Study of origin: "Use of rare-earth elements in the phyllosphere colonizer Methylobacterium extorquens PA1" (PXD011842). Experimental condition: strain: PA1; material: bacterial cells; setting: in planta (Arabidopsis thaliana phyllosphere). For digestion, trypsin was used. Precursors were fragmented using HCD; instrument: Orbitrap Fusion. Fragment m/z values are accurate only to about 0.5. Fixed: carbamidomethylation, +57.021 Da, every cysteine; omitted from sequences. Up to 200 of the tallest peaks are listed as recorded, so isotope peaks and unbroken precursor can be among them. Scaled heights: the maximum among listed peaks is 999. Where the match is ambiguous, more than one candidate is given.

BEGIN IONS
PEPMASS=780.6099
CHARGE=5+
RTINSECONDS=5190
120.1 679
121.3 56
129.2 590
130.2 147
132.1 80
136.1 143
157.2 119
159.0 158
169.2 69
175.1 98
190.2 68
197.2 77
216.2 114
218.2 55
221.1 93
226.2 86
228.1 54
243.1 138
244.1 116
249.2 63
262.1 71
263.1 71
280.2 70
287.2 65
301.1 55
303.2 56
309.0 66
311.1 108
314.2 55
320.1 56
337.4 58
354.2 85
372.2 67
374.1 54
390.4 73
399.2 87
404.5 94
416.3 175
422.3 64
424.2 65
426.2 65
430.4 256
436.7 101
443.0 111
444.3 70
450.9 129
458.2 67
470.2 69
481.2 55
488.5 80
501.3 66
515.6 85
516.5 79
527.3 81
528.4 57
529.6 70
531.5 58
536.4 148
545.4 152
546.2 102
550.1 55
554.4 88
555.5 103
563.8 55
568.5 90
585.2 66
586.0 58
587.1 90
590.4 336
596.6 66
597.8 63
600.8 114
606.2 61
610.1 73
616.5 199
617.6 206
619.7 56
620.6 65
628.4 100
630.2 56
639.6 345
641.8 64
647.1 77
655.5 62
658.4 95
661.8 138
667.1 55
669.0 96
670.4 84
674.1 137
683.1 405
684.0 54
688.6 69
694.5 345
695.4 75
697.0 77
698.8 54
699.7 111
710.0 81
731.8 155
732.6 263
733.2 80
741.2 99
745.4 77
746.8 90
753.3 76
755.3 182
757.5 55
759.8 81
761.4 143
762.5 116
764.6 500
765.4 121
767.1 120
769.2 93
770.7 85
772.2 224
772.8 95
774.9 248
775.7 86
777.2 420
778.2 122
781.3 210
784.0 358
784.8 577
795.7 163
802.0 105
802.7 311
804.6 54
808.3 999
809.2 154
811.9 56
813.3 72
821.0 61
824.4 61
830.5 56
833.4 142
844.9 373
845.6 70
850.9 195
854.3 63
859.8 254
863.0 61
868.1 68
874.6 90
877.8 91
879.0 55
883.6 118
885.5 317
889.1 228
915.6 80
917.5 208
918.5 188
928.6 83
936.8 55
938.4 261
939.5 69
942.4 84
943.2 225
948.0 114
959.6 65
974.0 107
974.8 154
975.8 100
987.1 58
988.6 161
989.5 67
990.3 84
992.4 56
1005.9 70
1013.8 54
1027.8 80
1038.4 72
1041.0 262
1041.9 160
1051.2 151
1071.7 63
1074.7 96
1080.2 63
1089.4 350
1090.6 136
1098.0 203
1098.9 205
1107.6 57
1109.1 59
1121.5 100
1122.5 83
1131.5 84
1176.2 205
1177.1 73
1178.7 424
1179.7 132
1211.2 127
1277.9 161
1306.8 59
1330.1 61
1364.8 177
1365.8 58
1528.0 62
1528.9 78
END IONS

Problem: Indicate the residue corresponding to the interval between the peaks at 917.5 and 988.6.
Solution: A gap of 71.1 fits alanine (A), residue mass 71.0.

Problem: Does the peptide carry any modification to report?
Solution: Negative.

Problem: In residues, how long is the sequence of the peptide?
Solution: The peptide is 36 residues long.

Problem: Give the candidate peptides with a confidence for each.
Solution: GVSKPVSFDATFNQAGVNPVDKIYSVGFDGWTVIKR (99%)

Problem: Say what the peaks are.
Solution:
175.1  y1
416.3  y3
515.6  y4
616.5  y5
802.7  y6
859.8  y7
974.8  y8
1178.7  y10
1277.9  y11
639.6  y11++
1364.8  y12
683.1  y12++
1528.0  y13
764.6  y13++
885.5  y15++
1041.0  y18++
694.5  y18+++
1098.0  y19++
1211.2  y22++
157.2  b2
372.2  b4
568.5  b6
655.5  b7
917.5  b9
988.6  b10
1071.7  b11-H2O
129.2  a2
777.2  precursor-H2O^5
120.1  Imm-F
136.1  Imm-Y
159.0  Imm-W
975.8  y8 isotope
989.5  b10 isotope
1179.7  y10 isotope
1365.8  y12 isotope

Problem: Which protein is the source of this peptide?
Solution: YceI family protein (KEC54_04830, A0AAX3WHC0), residues 151 to 186; number of other genes with the same peptide: 2.

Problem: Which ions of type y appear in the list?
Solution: y1, y3, y4, y5, y6, y7, y8, y10, y11, y12, y13, y15, y18, y19 and y22.